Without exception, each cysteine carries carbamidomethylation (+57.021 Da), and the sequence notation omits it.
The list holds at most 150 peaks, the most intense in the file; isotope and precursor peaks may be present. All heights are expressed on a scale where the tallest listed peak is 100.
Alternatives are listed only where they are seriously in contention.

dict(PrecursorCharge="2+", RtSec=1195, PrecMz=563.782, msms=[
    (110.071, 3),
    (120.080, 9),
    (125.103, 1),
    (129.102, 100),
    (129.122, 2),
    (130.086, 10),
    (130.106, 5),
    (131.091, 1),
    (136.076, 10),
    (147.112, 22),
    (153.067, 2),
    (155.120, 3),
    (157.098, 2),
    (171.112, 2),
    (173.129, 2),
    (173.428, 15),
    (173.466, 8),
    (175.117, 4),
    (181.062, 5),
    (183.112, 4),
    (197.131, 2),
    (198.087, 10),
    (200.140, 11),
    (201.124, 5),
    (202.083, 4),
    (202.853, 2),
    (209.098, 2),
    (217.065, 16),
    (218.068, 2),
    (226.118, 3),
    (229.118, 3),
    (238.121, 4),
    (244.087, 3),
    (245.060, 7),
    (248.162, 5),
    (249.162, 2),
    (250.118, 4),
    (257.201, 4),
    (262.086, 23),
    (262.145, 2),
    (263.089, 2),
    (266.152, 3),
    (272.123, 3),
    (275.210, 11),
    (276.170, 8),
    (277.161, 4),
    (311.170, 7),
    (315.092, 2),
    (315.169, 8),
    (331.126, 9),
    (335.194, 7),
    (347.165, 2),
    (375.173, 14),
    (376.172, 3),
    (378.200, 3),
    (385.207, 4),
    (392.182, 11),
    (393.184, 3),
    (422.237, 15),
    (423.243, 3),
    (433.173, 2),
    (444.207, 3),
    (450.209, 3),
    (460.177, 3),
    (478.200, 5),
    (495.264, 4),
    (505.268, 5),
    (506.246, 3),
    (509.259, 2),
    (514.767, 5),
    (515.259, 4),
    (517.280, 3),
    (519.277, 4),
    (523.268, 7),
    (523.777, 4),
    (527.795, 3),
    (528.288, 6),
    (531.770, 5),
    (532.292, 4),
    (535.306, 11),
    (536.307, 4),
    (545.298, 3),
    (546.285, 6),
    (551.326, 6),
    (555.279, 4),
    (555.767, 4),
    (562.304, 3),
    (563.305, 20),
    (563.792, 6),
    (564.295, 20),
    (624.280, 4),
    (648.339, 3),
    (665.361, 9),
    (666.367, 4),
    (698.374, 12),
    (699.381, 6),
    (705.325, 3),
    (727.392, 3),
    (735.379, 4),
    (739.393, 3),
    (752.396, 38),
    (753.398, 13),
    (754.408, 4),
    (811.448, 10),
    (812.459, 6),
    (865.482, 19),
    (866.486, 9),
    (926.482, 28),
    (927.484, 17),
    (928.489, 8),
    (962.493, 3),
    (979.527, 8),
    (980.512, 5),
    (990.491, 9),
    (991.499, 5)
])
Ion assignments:
147.112	y1
275.210	y2
551.326	y4
276.170	y4²⁺
665.361	y5
752.396	y6
865.482	y7
979.527	y8
262.086	b2
375.173	b3
129.102	y1-H2O
130.086	y1-NH3
648.339	y5-NH3
735.379	y6-NH3
962.493	y8-NH3
198.087	b2-CH4SO
245.060	b2-NH3
311.170	b3-CH4SO
555.279	p-NH3²⁺
315.169	int(NLS)
331.126	int(SNE)
444.207	int(LSNE)
120.080	Imm-F
130.106	y1-H2O+i
131.091	y1-NH3+i
263.089	b2+i
666.367	y5+i
753.398	y6+i
754.408	y6+2i
866.486	y7+i
Candidates:
1) M[Oxidation]NLSNEFKK (confidence 99%)
Modifications: oxidation on M1
Intensity explained: 44%
Protein: Glutathione hydrolase proenzyme (ggt, D5REB7)

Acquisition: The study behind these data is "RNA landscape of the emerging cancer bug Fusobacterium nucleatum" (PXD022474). Sample species: Fusobacterium nucleatum subsp. nucleatum ATCC 23726. Conditions of this sample: strain: ATCC 23726. Proteins were digested with trypsin. Mass spectrometer Orbitrap Fusion, fragmentation HCD.